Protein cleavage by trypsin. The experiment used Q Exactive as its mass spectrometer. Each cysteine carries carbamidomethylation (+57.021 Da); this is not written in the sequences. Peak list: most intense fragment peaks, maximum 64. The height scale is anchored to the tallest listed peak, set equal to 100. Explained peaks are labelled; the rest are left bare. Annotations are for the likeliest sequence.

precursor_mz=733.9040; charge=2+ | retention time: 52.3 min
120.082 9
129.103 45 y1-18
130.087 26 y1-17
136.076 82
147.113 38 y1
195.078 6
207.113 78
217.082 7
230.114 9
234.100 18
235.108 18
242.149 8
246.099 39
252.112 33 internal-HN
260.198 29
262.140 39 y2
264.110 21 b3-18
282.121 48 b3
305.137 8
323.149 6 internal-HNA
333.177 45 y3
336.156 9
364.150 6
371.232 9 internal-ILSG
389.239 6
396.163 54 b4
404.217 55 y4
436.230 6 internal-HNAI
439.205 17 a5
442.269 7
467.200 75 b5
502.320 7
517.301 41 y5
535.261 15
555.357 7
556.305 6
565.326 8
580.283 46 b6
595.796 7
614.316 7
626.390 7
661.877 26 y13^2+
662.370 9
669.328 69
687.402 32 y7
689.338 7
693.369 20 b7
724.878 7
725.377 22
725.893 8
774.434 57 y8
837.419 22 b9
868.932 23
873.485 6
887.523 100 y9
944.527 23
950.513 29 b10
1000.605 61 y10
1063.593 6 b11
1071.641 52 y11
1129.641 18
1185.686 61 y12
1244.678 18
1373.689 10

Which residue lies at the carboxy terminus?
Residue: lysine (K).

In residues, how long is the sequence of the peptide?
The peptide is 15 residues long.

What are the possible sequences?
GSHNAILSGILAADK
P(correct): 0.99

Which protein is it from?
Electron transfer flavoprotein-ubiquinone oxidoreductase (BruAb1_0640, Q57EB9), residues 341 to 355.